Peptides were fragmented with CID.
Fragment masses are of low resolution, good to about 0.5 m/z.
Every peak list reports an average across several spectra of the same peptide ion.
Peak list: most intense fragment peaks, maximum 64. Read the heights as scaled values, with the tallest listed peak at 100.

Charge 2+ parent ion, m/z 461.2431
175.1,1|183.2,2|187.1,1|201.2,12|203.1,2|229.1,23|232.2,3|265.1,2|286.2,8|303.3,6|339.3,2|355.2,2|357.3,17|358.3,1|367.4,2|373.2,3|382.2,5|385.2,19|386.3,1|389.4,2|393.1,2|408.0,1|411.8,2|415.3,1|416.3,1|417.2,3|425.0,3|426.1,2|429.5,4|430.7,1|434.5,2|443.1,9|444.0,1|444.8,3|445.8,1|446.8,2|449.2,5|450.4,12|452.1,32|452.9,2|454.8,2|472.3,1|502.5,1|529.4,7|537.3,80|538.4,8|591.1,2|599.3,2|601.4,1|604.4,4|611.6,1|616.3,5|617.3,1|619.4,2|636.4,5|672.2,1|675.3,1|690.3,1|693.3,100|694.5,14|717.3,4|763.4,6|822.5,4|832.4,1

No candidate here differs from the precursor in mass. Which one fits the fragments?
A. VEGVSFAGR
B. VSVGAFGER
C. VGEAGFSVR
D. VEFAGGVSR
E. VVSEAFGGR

A: VEGVSFAGR.

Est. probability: 99%
Peak labels: 693.3 = y7; 537.3 = y5; 452.1 = prec-H2O^2; 229.1 = b2; 385.2 = b4; 357.3 = a4; 450.4 = y4; 201.2 = a2; 538.4 = y5+i; 286.2 = b3; 303.3 = y3; 636.4 = y6; 822.5 = y8; 232.2 = y2; 411.8 = y8^2; 386.3 = b4+i